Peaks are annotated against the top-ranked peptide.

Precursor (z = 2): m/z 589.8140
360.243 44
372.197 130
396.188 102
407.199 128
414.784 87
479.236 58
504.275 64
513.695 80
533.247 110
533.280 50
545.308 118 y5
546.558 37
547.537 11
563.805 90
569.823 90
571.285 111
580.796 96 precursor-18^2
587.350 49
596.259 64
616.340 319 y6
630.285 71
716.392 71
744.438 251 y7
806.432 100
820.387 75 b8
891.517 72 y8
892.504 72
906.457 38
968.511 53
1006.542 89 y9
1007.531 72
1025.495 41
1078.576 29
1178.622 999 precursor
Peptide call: TADFKAADLAR, probability 99%
PTMs: none
Calculated monoisotopic mass: 1177.6091 Da
Mass error: +3.7 ppm
Share of listed intensity explained: 52%
Backbone bonds with an ion: 6 of 10
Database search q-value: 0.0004
Protein match: Uncharacterized protein (CHLRE_09g415550v5, A8J4Z4)
Precursor neutral mass: 1177.613 Da
Residues whose order the peaks leave open: T1-A2, A7-D8, L9-R11

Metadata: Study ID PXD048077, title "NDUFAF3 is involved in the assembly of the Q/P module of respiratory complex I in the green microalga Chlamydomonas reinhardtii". Sample species: Chlamydomonas reinhardtii. Experimental condition: material: purified mitochondria; extract: immunoprecipitation eluate. Proteins were proteolysed with trypsin. MS instrument: Q Exactive.